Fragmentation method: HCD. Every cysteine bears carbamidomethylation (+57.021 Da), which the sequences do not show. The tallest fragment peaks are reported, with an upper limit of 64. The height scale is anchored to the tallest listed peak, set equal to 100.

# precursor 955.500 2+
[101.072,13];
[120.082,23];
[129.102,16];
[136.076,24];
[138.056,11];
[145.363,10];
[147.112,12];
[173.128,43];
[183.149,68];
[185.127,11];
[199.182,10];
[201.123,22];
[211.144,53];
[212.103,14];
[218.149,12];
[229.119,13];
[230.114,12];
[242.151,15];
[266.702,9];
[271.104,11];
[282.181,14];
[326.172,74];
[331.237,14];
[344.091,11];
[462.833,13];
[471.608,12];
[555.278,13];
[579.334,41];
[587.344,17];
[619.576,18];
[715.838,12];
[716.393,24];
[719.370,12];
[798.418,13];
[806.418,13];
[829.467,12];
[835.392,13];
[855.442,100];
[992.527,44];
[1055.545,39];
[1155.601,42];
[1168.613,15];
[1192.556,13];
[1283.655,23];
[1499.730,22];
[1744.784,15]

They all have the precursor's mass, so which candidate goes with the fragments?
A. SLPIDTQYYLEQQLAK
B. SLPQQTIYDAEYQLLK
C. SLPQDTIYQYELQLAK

Best fit: A

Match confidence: very high, 99%
Interpreted peaks:
855.442	y14^2
326.172	internal-PID
992.527	y8
173.128	a2
1155.601	y9
136.076	Imm-Y
716.393	y6
1283.655	y10
201.123	b2
1499.730	y12
587.344	y5
129.102	y1-H2O
331.237	y3
101.072	Imm-Q
555.278	internal-PIDTQ
829.467	y7
147.112	y1
218.149	y2